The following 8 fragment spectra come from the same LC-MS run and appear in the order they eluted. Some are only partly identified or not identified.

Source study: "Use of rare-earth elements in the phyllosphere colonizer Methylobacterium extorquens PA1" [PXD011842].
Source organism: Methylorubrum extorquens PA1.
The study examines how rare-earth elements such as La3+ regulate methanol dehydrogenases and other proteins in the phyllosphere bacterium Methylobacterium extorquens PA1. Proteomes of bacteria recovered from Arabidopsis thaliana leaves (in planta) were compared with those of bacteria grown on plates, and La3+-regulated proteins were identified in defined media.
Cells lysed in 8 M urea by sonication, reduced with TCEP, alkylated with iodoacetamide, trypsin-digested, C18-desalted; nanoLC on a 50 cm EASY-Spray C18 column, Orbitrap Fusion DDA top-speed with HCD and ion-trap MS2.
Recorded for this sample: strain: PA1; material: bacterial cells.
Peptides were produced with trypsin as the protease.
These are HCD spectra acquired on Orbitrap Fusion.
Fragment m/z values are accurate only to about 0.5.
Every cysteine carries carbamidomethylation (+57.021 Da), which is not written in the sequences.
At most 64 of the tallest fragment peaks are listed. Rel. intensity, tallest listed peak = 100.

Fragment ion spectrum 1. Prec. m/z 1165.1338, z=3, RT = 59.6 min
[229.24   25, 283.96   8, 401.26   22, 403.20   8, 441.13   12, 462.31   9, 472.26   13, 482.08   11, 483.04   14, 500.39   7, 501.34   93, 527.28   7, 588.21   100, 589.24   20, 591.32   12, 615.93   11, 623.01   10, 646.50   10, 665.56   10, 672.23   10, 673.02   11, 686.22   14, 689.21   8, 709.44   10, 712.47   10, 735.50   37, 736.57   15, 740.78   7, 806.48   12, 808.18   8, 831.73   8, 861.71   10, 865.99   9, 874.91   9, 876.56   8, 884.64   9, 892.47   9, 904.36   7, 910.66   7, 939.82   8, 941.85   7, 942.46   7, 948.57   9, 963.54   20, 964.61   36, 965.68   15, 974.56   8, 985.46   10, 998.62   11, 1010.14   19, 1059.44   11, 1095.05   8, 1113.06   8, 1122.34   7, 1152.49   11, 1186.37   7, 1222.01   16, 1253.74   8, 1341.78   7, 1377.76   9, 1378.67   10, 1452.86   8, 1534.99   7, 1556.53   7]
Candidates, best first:
#1 VGDEVIVHCNQDDGDDEECN[Deamidated]GGDPMFSPTQR	0.50
#2 VGDEVIVHCN[Deamidated]QDDGDDEECNGGDPMFSPTQR	0.05
Same sequence; the site is what is uncertain.
Observed mass: 3492.380 Da
Fragment matches for the first candidate:
[229.24   25 [?], 283.96   8 [?], 401.26   22 [b4+], 403.20   8 [?], 441.13   12 [?], 462.31   9 [?], 472.26   13 [a5+], 482.08   11 [?], 483.04   14 [?], 500.39   7 [b5+], 501.34   93 [y4+], 527.28   7 [?], 588.21   100 [y5+], 589.24   20 [y5+ M+1], 591.32   12 [?], 615.93   11 [?], 623.01   10 [?], 646.50   10 [?], 665.56   10 [?], 672.23   10 [?], 673.02   11 [?], 686.22   14 [?], 689.21   8 [?], 709.44   10 [?], 712.47   10 [b7+], 735.50   37 [y6+], 736.57   15 [y6+ M+1], 740.78   7 [?], 806.48   12 [?], 808.18   8 [?], 831.73   8 [?], 861.71   10 [?], 865.99   9 [?], 874.91   9 [?], 876.56   8 [?], 884.64   9 [?], 892.47   9 [?], 904.36   7 [?], 910.66   7 [?], 939.82   8 [?], 941.85   7 [?], 942.46   7 [?], 948.57   9 [?], 963.54   20 [y8+], 964.61   36 [?], 965.68   15 [?], 974.56   8 [?], 985.46   10 [?], 998.62   11 [?], 1010.14   19 [?], 1059.44   11 [?], 1095.05   8 [?], 1113.06   8 [?], 1122.34   7 [y20++], 1152.49   11 [?], 1186.37   7 [y21++], 1222.01   16 [?], 1253.74   8 [?], 1341.78   7 [?], 1377.76   9 [?], 1378.67   10 [?], 1452.86   8 [?], 1534.99   7 [?], 1556.53   7 [?]]

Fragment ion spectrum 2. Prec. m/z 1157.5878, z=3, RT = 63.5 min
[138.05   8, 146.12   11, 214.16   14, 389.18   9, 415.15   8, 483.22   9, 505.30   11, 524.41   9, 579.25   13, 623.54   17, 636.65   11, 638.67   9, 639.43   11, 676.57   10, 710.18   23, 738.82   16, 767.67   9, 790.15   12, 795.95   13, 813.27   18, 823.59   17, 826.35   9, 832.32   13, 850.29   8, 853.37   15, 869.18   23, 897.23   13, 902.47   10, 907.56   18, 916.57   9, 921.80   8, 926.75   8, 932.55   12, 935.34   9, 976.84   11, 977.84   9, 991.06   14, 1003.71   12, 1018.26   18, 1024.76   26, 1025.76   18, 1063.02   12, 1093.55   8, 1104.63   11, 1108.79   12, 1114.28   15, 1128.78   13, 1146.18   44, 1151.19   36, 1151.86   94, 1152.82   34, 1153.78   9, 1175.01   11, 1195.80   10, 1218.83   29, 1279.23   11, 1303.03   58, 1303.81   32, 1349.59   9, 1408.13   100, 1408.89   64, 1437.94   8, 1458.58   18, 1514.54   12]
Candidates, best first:
#1 QLGQQTPLPASPEAAQLDRVPNPHADTDYLAR at M+1	0.85
Formula: C150H237N45O50
Bond coverage: 5 of 31
Observed mass: 3469.742 Da (M+1 peak)
Fragment matches:
[138.05   8 [?], 146.12   11 [?], 214.16   14 [?], 389.18   9 [?], 415.15   8 [?], 483.22   9 [?], 505.30   11 [?], 524.41   9 [?], 579.25   13 [?], 623.54   17 [?], 636.65   11 [?], 638.67   9 [?], 639.43   11 [b6-NH3+], 676.57   10 [?], 710.18   23 [?], 738.82   16 [?], 767.67   9 [?], 790.15   12 [?], 795.95   13 [?], 813.27   18 [?], 823.59   17 [?], 826.35   9 [?], 832.32   13 [?], 850.29   8 [?], 853.37   15 [y7+], 869.18   23 [y24+++], 897.23   13 [?], 902.47   10 [?], 907.56   18 [y8-NH3+], 916.57   9 [?], 921.80   8 [?], 926.75   8 [?], 932.55   12 [?], 935.34   9 [?], 976.84   11 [?], 977.84   9 [?], 991.06   14 [y17++], 1003.71   12 [?], 1018.26   18 [?], 1024.76   26 [?], 1025.76   18 [?], 1063.02   12 [?], 1093.55   8 [?], 1104.63   11 [b11-NH3+], 1108.79   12 [?], 1114.28   15 [?], 1128.78   13 [?], 1146.18   44 [?], 1151.19   36 [prec-H2O+++], 1151.86   94 [?], 1152.82   34 [?], 1153.78   9 [?], 1175.01   11 [?], 1195.80   10 [?], 1218.83   29 [b12+ or y22++], 1279.23   11 [?], 1303.03   58 [y24++], 1303.81   32 [?], 1349.59   9 [?], 1408.13   100 [y26++], 1408.89   64 [?], 1437.94   8 [?], 1458.58   18 [y27++], 1514.54   12 [?]]

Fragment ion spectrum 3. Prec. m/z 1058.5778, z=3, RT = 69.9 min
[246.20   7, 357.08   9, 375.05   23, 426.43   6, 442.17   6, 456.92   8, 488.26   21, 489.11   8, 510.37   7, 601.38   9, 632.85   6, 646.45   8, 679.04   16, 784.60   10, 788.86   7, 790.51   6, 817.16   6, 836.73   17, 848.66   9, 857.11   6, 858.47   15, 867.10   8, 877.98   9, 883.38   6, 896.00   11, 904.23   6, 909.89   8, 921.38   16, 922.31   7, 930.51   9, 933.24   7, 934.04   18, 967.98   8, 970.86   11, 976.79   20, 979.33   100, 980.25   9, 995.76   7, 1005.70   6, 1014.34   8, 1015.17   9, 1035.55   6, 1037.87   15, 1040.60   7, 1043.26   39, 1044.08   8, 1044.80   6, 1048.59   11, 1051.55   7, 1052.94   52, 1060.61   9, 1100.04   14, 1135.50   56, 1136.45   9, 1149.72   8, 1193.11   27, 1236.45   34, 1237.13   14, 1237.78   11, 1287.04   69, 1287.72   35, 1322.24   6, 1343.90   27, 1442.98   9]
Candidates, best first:
#1 MNELLTSDALKPQVSGGPARPPLVLASASPR at M+1	0.65
#2 MNELLTSDALKPQ[Deamidated]VSGGPARPPLVLASASPR	0.25
The 1 Da shift has two readings: isotope or deamidation.
Observed mass: 3172.712 Da (M+1 peak)
Fragment matches for the first candidate:
[246.20   7 [b2+], 357.08   9 [b3-H2O+], 375.05   23 [b3+], 426.43   6 [?], 442.17   6 [?], 456.92   8 [?], 488.26   21 [b4+], 489.11   8 [b4+ M+1], 510.37   7 [?], 601.38   9 [b5+], 632.85   6 [?], 646.45   8 [?], 679.04   16 [?], 784.60   10 [?], 788.86   7 [?], 790.51   6 [?], 817.16   6 [y17++], 836.73   17 [?], 848.66   9 [?], 857.11   6 [?], 858.47   15 [?], 867.10   8 [?], 877.98   9 [?], 883.38   6 [?], 896.00   11 [y27+++], 904.23   6 [b8+], 909.89   8 [?], 921.38   16 [?], 922.31   7 [?], 930.51   9 [y19++], 933.24   7 [?], 934.04   18 [?], 967.98   8 [?], 970.86   11 [?], 976.79   20 [y29+++], 979.33   100 [y20++], 980.25   9 [?], 995.76   7 [?], 1005.70   6 [?], 1014.34   8 [?], 1015.17   9 [?], 1035.55   6 [?], 1037.87   15 [?], 1040.60   7 [?], 1043.26   39 [y21++], 1044.08   8 [?], 1044.80   6 [?], 1048.59   11 [?], 1051.55   7 [?], 1052.94   52 [?], 1060.61   9 [a10+], 1100.04   14 [y22++], 1135.50   56 [y23++], 1136.45   9 [?], 1149.72   8 [?], 1193.11   27 [y24++], 1236.45   34 [y25++], 1237.13   14 [b24++], 1237.78   11 [?], 1287.04   69 [y26++], 1287.72   35 [?], 1322.24   6 [?], 1343.90   27 [?], 1442.98   9 [?]]

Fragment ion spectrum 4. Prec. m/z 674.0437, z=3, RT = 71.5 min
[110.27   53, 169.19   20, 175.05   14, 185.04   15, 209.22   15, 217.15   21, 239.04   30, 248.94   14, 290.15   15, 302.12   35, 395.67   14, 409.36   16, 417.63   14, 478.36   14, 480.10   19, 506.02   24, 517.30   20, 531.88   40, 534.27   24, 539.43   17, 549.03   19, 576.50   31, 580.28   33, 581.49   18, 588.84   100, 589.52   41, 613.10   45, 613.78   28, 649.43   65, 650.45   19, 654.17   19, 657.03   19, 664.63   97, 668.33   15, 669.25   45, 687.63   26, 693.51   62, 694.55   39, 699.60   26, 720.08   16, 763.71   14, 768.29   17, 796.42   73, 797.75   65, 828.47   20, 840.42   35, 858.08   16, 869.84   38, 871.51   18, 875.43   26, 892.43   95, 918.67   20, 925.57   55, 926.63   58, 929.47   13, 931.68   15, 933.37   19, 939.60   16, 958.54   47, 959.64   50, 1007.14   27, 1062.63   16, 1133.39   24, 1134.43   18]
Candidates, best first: unassigned
Observed mass: 2019.109 Da

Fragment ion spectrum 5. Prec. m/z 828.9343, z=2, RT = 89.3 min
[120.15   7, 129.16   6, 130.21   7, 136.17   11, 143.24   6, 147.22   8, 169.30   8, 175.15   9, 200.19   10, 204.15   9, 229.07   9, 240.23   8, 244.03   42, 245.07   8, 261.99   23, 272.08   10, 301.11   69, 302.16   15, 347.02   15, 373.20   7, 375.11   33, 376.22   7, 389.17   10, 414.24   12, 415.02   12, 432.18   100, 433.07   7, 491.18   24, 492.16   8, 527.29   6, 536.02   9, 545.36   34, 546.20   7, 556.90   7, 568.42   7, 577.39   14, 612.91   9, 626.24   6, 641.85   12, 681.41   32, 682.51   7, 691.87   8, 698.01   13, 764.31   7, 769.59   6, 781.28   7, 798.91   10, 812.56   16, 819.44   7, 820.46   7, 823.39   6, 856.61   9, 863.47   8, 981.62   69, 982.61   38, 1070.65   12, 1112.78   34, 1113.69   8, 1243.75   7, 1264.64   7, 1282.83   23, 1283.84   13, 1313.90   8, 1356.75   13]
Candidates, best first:
#1 [Carbamyl]-SMLGIMPGHIYLPGK	0.85
Formula: C75H121N19O19S2
Bond coverage: 11 of 14
Observed mass: 1655.854 Da
Fragment matches:
[120.15   7 [?], 129.16   6 [y1-H2O+], 130.21   7 [y1-NH3+], 136.17   11 [imm Y], 143.24   6 [?], 147.22   8 [y1+], 169.30   8 [?], 175.15   9 [?], 200.19   10 [?], 204.15   9 [y2+], 229.07   9 [?], 240.23   8 [?], 244.03   42 [b2-H2O+], 245.07   8 [?], 261.99   23 [b2+], 272.08   10 [?], 301.11   69 [y3+], 302.16   15 [?], 347.02   15 [a3+], 373.20   7 [?], 375.11   33 [b3+], 376.22   7 [b3+ M+1], 389.17   10 [?], 414.24   12 [y4+ or b4-H2O+], 415.02   12 [?], 432.18   100 [b4+], 433.07   7 [b4+ M+1], 491.18   24 [y9++], 492.16   8 [?], 527.29   6 [b5-H2O+], 536.02   9 [?], 545.36   34 [b5+], 546.20   7 [b5+ M+1], 556.90   7 [y10++], 568.42   7 [?], 577.39   14 [y5+], 612.91   9 [?], 626.24   6 [?], 641.85   12 [y12++], 681.41   32 [?], 682.51   7 [?], 691.87   8 [?], 698.01   13 [?], 764.31   7 [y14++], 769.59   6 [?], 781.28   7 [?], 798.91   10 [?], 812.56   16 [b8-H2O+], 819.44   7 [?], 820.46   7 [?], 823.39   6 [?], 856.61   9 [?], 863.47   8 [?], 981.62   69 [y9+], 982.61   38 [y9+ M+1], 1070.65   12 [?], 1112.78   34 [y10+], 1113.69   8 [y10+ M+1], 1243.75   7 [b11+], 1264.64   7 [?], 1282.83   23 [y12+], 1283.84   13 [y12+ M+1], 1313.90   8 [?], 1356.75   13 [b12+]]

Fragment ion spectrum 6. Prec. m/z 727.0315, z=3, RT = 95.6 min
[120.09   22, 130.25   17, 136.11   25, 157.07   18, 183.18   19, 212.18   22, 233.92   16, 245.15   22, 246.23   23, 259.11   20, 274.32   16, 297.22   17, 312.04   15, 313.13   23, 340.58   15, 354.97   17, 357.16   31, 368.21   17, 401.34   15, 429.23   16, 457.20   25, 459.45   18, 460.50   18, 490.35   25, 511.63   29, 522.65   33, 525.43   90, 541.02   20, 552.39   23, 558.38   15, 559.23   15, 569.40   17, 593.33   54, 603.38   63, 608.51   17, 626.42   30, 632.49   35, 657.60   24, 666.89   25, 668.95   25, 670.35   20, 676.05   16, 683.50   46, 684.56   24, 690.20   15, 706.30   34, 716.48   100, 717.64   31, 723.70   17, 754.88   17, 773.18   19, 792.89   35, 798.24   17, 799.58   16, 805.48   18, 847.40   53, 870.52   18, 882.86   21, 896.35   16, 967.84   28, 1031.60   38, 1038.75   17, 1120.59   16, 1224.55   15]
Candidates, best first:
#1 [Carbamyl]-GHHFAIVDEVDSILIDEAR	0.75
Observed mass: 2178.073 Da
Fragment matches:
[120.09   22 [imm F], 130.25   17 [?], 136.11   25 [?], 157.07   18 [?], 183.18   19 [?], 212.18   22 [?], 233.92   16 [?], 245.15   22 [?], 246.23   23 [y2+], 259.11   20 [?], 274.32   16 [?], 297.22   17 [b5++], 312.04   15 [?], 313.13   23 [?], 340.58   15 [?], 354.97   17 [?], 357.16   31 [b3-H2O+], 368.21   17 [?], 401.34   15 [?], 429.23   16 [?], 457.20   25 [?], 459.45   18 [?], 460.50   18 [?], 490.35   25 [y4+], 511.63   29 [?], 522.65   33 [?], 525.43   90 [b9++], 541.02   20 [?], 552.39   23 [?], 558.38   15 [?], 559.23   15 [?], 569.40   17 [?], 593.33   54 [b5+], 603.38   63 [y5+], 608.51   17 [?], 626.42   30 [?], 632.49   35 [b11++], 657.60   24 [?], 666.89   25 [b12-H2O++], 668.95   25 [?], 670.35   20 [?], 676.05   16 [b12++], 683.50   46 [?], 684.56   24 [?], 690.20   15 [?], 706.30   34 [b6+], 716.48   100 [y6+], 717.64   31 [y6+ M+1], 723.70   17 [?], 754.88   17 [?], 773.18   19 [?], 792.89   35 [?], 798.24   17 [?], 799.58   16 [?], 805.48   18 [b7+], 847.40   53 [?], 870.52   18 [?], 882.86   21 [?], 896.35   16 [?], 967.84   28 [b17++], 1031.60   38 [y9+], 1038.75   17 [?], 1120.59   16 [?], 1224.55   15 [?]]

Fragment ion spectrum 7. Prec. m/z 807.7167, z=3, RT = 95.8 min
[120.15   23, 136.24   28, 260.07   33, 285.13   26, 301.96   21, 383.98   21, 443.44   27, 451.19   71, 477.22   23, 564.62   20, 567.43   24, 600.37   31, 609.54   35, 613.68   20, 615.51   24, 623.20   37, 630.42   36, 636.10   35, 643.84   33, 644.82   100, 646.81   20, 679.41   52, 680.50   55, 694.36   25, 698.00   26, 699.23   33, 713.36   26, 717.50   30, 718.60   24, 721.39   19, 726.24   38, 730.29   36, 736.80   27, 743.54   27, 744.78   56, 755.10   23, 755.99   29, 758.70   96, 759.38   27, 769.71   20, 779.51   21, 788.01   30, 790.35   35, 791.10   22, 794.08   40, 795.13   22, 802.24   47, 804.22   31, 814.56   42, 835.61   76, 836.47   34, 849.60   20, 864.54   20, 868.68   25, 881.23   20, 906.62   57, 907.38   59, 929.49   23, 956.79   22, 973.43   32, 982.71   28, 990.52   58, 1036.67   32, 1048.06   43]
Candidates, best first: unidentified
Observed mass: 2420.128 Da

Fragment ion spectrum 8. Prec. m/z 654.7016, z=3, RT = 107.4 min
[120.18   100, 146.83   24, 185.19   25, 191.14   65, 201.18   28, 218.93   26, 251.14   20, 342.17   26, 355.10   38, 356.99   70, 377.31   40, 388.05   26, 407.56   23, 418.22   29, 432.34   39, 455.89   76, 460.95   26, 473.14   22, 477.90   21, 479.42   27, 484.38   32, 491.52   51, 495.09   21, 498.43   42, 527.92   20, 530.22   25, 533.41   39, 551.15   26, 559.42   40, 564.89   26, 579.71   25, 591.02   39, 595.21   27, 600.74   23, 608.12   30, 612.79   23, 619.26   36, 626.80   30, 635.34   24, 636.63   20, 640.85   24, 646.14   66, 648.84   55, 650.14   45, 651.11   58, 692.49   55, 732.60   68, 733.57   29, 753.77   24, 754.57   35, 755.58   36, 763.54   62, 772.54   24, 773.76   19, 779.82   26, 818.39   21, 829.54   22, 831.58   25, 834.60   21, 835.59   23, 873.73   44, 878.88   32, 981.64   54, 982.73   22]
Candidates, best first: no peptide assigned
Observed mass: 1961.083 Da